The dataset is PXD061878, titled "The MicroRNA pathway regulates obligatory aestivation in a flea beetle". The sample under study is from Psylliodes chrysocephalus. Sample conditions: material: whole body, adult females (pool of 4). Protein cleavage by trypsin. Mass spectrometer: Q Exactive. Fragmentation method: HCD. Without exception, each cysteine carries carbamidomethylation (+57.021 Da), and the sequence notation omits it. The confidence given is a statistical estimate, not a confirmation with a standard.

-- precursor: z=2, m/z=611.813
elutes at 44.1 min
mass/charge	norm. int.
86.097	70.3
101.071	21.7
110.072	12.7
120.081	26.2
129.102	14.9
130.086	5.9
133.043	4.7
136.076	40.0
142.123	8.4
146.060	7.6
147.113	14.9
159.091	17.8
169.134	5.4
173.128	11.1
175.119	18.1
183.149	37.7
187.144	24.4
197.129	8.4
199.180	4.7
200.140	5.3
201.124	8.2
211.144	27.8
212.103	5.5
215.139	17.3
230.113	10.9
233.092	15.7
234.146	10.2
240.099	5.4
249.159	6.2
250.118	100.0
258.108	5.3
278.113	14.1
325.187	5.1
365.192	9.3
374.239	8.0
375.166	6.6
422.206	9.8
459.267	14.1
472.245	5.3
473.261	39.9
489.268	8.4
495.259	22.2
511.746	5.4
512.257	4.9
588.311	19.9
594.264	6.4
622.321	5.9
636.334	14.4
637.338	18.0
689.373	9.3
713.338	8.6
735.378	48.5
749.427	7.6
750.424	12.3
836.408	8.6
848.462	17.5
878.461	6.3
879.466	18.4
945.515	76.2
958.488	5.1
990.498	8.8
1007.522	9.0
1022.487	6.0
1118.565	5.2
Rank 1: NYPLFEAVNR (very high)
Mods: none
Elemental formula: C56H83N15O16
Calculated monoisotopic mass: 1221.6142 Da
Protein match: Cytosol aminopeptidase domain-containing protein (PSYICH_LOCUS10985, A0A9P0D4G5)
Residues: 292-301
Measured neutral mass: 1221.611 Da
Order not fixed by the main ion series: N1-Y2, A7-N9
Explained peaks:
mz,ion
175.119,y1
459.267,y4
588.311,y5
735.378,y6
848.462,y7
945.515,y8
473.261,y8++
278.113,b2
375.166,b3
250.118,a2
183.149,internal-PL-CO
211.144,internal-PL
86.097,immonium L/I
120.081,immonium F
136.076,immonium Y